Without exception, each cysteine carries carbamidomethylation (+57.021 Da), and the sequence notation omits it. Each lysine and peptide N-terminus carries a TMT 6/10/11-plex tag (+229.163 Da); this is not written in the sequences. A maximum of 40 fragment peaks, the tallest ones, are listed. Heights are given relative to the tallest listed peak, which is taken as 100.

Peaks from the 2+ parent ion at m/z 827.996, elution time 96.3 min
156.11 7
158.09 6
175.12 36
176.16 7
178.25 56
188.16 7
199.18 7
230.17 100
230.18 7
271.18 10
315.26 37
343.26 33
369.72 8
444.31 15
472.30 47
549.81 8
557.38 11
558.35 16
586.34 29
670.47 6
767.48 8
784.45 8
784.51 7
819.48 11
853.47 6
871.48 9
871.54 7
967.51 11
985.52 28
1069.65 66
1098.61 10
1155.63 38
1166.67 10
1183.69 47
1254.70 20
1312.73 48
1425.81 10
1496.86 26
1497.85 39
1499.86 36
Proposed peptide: IENPTSNLGVIIR 99%
Modified residues: only the fixed ones
Bonds covered: 10 of 12
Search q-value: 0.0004
Source protein: Nitrate reductase gamma subunit (Dhaf_0256, B8G0Q5)
Location: 80-92
Measured neutral mass: 1653.977 Da
Residues the ladder does not order: P4-T5
Annotated peaks: 230.17: intact tag, 1069.65: y10+, 1312.73: y12+, 472.30: b2+, 1183.69: y11+, 1155.63: b9+, 315.26: a1+, 175.12: y1+, 343.26: b1+, 586.34: b3+, 985.52: b7+, 1254.70: b10+, 558.35: a3+, 444.31: a2+, 819.48: p-NH3++, 557.38: y5+, 967.51: b7-H2O+, 1098.61: b8+, 271.18: y2-NH3+, 1166.67: y11-NH3+, 871.48: b6+, 767.48: y7-NH3+, 784.45: b5+, 871.54: y8+, 784.51: y7+, 158.09: y1-NH3+, 670.47: y6+, 853.47: b6-H2O+

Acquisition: Species sampled: Desulfitobacterium hafniense DCB-2. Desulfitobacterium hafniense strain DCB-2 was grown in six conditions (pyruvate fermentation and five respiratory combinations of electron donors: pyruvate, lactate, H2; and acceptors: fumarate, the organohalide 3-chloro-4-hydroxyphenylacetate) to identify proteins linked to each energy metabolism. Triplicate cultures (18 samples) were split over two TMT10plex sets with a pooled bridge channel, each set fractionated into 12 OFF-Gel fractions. Digestion enzyme: trypsin. Fragmentation by HCD; spectra measured on Orbitrap Fusion Lumos.